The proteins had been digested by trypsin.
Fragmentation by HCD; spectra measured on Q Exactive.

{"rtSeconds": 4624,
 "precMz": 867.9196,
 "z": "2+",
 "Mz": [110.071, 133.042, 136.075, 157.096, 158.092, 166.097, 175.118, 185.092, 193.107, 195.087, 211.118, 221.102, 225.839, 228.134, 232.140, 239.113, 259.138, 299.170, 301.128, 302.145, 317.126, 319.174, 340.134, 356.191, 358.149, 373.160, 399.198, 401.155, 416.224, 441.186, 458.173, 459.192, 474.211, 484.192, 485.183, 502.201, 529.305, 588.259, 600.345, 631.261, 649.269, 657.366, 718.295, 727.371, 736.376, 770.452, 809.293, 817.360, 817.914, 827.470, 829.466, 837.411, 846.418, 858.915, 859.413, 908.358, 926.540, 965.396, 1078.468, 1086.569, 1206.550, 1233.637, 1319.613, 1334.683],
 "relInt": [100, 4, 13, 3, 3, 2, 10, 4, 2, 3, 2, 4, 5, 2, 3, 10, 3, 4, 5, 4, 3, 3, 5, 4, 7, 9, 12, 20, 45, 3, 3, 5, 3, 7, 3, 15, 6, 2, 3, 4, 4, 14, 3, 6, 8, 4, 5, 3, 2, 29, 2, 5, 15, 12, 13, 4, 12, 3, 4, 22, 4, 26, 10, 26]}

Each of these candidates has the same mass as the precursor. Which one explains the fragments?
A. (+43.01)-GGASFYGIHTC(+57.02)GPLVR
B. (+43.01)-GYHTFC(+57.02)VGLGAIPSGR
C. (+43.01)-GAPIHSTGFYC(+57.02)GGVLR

B, peptide (+43.01)-GYHTFC(+57.02)VGLGAIPSGR.

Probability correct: 85%
Assigned peaks: 110.071 is imm H | 416.224 is y4 | 827.470 is y9 | 1334.683 is y13 | 1233.637 is y12 | 1086.569 is y11 | 401.155 is b3 | 502.201 is b4 | 657.366 is y7 | 859.413 is prec-NH3++ | 136.075 is imm Y | 926.540 is y10 | 399.198 is y4-NH3 | 858.915 is prec-H2O++ | 239.113 is HT internal | 1319.613 is b12 | 175.118 is y1 | 373.160 is a3 | 736.376 is y14++ | 484.192 is b4-H2O | 529.305 is y5 | 727.371 is y14-H2O++ | 809.293 is b6 | 301.128 is YH internal | 770.452 is y8 | 221.102 is HT-H2O internal | 908.358 is b7 | 299.170 is GLGA internal | 631.261 is b5-H2O | 185.092 is PS internal | 302.145 is y3-NH3 | 1078.468 is b9 | 649.269 is b5 | 133.042 is imm C(cam) | 158.092 is y1-NH3 | 232.140 is y2 | 474.211 is a4 | 319.174 is y3 | 600.345 is y6 | 965.396 is b8 | 317.126 is C(+57.02)VG internal | 157.096 is VG internal | 211.118 is HT-CO internal | 228.134 is GLG internal | 817.914 is y15++